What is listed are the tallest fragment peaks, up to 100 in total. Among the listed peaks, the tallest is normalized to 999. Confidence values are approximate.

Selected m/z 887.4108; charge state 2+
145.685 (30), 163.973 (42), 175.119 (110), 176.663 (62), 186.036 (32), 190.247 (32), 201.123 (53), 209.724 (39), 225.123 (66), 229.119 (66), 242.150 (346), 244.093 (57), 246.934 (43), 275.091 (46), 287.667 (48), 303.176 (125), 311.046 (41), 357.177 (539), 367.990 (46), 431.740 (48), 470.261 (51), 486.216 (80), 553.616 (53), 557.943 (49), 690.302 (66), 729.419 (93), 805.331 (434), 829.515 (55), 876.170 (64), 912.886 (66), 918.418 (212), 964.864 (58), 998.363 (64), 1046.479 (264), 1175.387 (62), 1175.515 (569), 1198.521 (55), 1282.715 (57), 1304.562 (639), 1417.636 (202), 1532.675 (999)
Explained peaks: y1 +R 175.119, y3 +GA 303.176, y6 +EEE 690.302, y7 +D 805.331, y8 +L 918.418, y9 +Q 1046.479, y10 +E 1175.515, y11 +E 1304.562, y12 +L 1417.636, y13 +D 1532.675, b2 +IQ 242.150, b3 +D 357.177, b4 +L 470.261, b2-NH3 225.123, internal DL-CO 201.123, internal DL 229.119, internal QD 244.093, internal QDLE 486.216
Possible identities:
* IQDLEEQLDEEEGAR	very strong
Mods: none | Theoretical neutral mass: 1772.8065 Da | Error: +0.3 ppm | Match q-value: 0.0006 | Source protein: Myosin-10 (Myh10, Q61879) | Position in protein: 952-966 | Neutral mass: 1772.807 Da | Specificity: one end was not made by the enzyme

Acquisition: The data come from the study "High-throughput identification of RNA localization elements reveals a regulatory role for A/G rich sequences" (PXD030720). This one is from Mus musculus. The sample: material: RNA pull-down eluate from differentiated neuronal cell lysate; extract: desthiobiotinylated RNA affinity purification. Digestion enzyme: trypsin. These spectra were measured on Q Exactive HF. Processing: isotope clusters collapsed and converted to charge 1; other peaks left as measured.